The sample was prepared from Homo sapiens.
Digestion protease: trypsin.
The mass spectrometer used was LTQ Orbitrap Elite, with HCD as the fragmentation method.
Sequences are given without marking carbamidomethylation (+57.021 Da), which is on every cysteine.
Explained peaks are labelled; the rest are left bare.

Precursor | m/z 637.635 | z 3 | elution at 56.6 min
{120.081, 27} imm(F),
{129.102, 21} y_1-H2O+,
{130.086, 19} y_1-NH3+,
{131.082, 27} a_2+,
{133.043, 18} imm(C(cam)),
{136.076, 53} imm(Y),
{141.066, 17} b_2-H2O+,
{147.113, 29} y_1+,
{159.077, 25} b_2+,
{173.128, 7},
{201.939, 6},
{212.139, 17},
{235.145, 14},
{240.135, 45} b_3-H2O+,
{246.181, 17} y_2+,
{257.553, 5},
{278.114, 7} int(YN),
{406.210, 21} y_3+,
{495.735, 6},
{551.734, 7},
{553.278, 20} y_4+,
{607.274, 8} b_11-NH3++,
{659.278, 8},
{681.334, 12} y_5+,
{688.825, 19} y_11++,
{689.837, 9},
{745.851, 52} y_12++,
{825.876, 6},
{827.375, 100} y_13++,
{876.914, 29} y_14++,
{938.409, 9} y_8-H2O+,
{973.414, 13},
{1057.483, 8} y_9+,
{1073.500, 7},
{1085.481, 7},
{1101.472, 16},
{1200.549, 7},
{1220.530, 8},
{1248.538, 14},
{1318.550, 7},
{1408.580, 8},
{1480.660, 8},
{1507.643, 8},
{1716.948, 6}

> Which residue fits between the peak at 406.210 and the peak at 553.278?
The gap equals 147.068 and corresponds to phenylalanine (F), which has a residue mass of 147.068.

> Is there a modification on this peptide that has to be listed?
No modification to report.

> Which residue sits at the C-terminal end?
K, that is, lysine.

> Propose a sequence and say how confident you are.
GTVYNYRTSGMQFCVK (confidence 0.99)

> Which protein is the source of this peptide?
Complement C5 (C5, P01031), residues 843 to 858.

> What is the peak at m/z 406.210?
m/z 406.210 represents y_3+, namely the last 3 residues (CVK), charge 1+.